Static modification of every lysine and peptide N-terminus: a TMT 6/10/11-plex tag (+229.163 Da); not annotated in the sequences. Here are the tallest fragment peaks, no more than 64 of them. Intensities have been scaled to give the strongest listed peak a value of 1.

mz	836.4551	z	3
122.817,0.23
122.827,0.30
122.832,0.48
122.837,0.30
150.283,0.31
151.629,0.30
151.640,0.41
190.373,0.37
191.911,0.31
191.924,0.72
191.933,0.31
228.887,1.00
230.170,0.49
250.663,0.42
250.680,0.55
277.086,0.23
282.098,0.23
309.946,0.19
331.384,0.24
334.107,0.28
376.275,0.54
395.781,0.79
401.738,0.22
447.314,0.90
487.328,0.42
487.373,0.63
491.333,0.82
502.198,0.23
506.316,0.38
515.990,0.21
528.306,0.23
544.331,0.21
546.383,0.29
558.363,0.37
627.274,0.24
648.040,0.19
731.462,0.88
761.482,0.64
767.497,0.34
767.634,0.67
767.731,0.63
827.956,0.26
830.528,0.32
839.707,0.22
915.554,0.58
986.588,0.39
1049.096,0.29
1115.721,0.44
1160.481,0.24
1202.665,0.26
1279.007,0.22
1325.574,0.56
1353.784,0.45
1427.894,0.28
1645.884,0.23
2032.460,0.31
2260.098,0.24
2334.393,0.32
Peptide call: IYPQALASEM(ox)EGAAVGQVAK
ID confidence: 0.90
Mods: oxidation on M10
Bonds covered: 9 of 19
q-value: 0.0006
Order taken from the database: I1-Y2, P3-L6, S8-E9, M10-A14, G16-Q17
Interpreted peaks: y1+ (376.28), y2+ (447.31), y3+ (546.38), y5+ (731.46), y6+ (830.53), b2+ (506.32), b6+ (915.55), b7+ (986.59), b9+ (1202.67), intact tag (230.17)

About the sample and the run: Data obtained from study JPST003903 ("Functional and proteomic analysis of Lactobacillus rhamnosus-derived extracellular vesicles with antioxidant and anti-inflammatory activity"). The sample originates from Lacticaseibacillus rhamnosus. Protein digestion was performed with trypsin. Fragmentation was done with HCD.